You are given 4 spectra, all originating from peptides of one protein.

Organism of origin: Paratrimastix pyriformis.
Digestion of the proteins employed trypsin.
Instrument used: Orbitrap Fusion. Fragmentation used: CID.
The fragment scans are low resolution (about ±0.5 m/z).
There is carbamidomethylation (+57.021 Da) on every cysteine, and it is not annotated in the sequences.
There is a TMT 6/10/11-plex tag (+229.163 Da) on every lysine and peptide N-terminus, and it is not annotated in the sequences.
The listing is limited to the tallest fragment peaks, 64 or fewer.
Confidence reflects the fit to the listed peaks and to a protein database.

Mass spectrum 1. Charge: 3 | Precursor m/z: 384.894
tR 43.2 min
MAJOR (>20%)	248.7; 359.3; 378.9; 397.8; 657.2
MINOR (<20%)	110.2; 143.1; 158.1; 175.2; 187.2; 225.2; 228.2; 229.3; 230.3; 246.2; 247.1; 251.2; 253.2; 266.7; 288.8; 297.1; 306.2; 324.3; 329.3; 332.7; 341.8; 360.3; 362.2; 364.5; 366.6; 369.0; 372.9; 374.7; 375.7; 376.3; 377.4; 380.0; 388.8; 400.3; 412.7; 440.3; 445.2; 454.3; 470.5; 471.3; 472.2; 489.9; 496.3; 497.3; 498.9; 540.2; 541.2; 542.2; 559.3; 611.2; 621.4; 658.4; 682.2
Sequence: VAAADHLAR
Est. probability: 99%
Explained peaks: 175.2 y1, 246.2 y2, 359.3 y3, 496.3 y4, 248.7 y4^2, 611.2 y5, 306.2 y5^2, 341.8 y6^2, 377.4 y7^2, 400.3 b2, 471.3 b3, 542.2 b4, 657.2 b5, 397.8 b6^2, 489.9 b8^2, 378.9 prec-H2O^3, 110.2 H immonium, 360.3 y3 isotope, 472.2 b3 isotope, 497.3 y4 isotope, 658.4 b5 isotope

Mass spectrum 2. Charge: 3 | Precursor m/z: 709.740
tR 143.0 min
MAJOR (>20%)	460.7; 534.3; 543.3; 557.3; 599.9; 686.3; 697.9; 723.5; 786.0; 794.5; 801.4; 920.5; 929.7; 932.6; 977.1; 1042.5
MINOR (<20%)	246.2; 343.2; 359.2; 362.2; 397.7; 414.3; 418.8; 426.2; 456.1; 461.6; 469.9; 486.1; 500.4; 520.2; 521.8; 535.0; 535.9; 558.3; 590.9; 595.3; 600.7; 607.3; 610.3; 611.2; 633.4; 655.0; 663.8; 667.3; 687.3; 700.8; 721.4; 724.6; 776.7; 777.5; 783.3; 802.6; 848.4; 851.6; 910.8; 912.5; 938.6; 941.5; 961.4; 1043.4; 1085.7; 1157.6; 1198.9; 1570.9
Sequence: LAPVLAGSFLQDEPTLAR
Est. probability: 99%
Explained peaks: 246.2 y2, 359.2 y3, 557.3 y5, 686.3 y6, 801.4 y7, 929.7 y8, 1042.5 y9, 521.8 y9^2, 595.3 y10^2, 667.3 y12^2, 343.2 b1, 414.3 b2, 610.3 b4, 723.5 b5, 794.5 b6, 397.7 b6^2, 851.6 b7, 938.6 b8, 469.9 b8^2, 1085.7 b9, 543.3 b9^2, 599.9 b10^2, 721.4 b12^2, 1570.9 b13, 786.0 b13^2, 941.5 b16^2, 977.1 b17^2, 783.3 y7-H2O, 848.4 y16-H2O^2, 920.5 b8-H2O, 534.3 b9-H2O^2, 590.9 b10-H2O^2, 655.0 b11-H2O^2, 932.6 b16-H2O^2, 558.3 y5 isotope, 611.2 b4 isotope, 687.3 y6 isotope, 724.6 b5 isotope, 1043.4 y9 isotope

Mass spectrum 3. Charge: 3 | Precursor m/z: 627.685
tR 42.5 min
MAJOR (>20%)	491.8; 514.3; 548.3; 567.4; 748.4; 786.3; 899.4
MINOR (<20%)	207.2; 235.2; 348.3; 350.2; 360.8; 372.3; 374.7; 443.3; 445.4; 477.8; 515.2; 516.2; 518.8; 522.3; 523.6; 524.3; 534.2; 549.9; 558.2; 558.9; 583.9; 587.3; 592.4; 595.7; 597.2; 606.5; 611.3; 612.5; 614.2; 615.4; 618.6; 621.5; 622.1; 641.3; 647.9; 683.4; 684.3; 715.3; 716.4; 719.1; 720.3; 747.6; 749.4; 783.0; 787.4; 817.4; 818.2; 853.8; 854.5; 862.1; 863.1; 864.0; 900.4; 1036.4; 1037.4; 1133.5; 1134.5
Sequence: AAAAPHPHLAQAAQAAR
Est. probability: 99%
Explained peaks: 516.2 y5, 587.3 y6, 715.3 y7, 786.3 y8, 899.4 y9, 1036.4 y10, 518.8 y10^2, 1133.5 y11, 567.4 y11^2, 372.3 b2, 443.3 b3, 514.3 b4, 611.3 b5, 748.4 b6, 374.7 b6^2, 491.8 b8^2, 548.3 b9^2, 583.9 b10^2, 647.9 b11^2, 683.4 b12^2, 719.1 b13^2, 783.0 b14^2, 853.8 b16^2, 720.3 a6 or y14^2, 515.2 b4 isotope, 612.5 b5 isotope, 716.4 y7 isotope, 749.4 b6 isotope, 787.4 y8 isotope, 900.4 y9 isotope, 1037.4 y10 isotope, 1134.5 y11 isotope

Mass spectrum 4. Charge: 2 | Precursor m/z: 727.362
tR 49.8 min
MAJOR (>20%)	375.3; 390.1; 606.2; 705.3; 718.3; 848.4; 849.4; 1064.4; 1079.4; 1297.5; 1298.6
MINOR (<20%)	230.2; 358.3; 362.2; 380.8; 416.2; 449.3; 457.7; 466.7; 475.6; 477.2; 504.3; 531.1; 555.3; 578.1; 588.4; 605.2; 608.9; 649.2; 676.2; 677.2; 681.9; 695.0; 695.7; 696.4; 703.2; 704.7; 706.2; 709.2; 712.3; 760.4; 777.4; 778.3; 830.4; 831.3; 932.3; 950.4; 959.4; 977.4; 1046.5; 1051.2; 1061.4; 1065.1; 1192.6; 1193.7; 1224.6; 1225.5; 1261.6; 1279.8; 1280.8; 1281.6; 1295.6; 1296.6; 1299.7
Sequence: CSEATATELSR
Est. probability: 99%
Explained peaks: 375.3 y3, 504.3 y4, 605.2 y5, 676.2 y6, 777.4 y7, 848.4 y8, 977.4 y9, 1064.4 y10, 390.1 b1, 477.2 b2, 606.2 b3, 677.2 b4, 778.3 b5, 849.4 b6, 950.4 b7, 1079.4 b8, 1192.6 b9, 358.3 y3-NH3, 830.4 y8-H2O, 959.4 y9-H2O, 1046.5 y10-H2O, 932.3 b7-H2O, 1061.4 b8-H2O, 1261.6 b10-H2O, 362.2 a1, 449.3 a2, 578.1 a3, 649.2 a4, 760.4 y7-NH3 or b5-H2O, 718.3 prec-H2O^2, 1193.7 b9 isotope

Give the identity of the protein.
Hect e3 ubiquitin (PAPYR_5611, A0ABQ8UHC6).